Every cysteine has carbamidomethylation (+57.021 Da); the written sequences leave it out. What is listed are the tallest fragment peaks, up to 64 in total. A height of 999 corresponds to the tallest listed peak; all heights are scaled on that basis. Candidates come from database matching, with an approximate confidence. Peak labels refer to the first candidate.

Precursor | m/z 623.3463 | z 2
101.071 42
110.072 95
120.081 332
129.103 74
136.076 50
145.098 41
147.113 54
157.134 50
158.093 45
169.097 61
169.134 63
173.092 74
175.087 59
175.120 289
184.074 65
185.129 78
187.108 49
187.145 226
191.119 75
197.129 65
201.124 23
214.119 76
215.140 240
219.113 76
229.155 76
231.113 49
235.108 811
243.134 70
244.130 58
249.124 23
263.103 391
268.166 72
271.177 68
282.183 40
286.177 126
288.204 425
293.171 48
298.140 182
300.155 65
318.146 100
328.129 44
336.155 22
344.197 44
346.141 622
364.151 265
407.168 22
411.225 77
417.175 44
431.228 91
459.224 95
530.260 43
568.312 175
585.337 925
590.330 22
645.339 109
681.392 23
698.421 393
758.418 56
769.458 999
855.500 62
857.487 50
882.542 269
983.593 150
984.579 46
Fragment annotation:
| m/z | ion |
|---|---|
| 175.120 | y1 |
| 288.204 | y2 |
| 585.337 | y5 |
| 293.171 | y5 2+ |
| 698.421 | y6 |
| 769.458 | y7 |
| 882.542 | y8 |
| 983.593 | y9 |
| 263.103 | b2 |
| 364.151 | b3 |
| 158.093 | y1-NH3 |
| 271.177 | y2-NH3 |
| 568.312 | y5-NH3 |
| 681.392 | y6-NH3 |
| 346.141 | b3-H2O |
| 459.224 | b4-H2O |
| 530.260 | b5-H2O |
| 235.108 | a2 |
| 336.155 | a3 |
| 157.134 | int IA-CO |
| 169.097 | int PA |
| 185.129 | int IA |
| 187.145 | int TI-CO |
| 197.129 | int TI-H2O |
| 215.140 | int TI |
| 231.113 | int FT-H2O |
| 243.134 | int EI |
| 249.124 | int FT |
| 268.166 | int TIA-H2O |
| 282.183 | int ALP |
| 286.177 | int TIA |
| 298.140 | int PAE |
| 411.225 | int LPAE |
| 120.081 | imm. F |
Best candidate: DFTIALPAEIR
P(correct): 99%
Chemical formula: C57H92N14O17; Mass error: +1.3 ppm; Intensity explained: 81%; Neutral mass: 1244.678 Da; Order not shown by the fragments: D1-F2, P7-E9

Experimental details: In terms of species, the sample is from Neurospora crassa. Digested with trypsin. Source instrument: Q Exactive.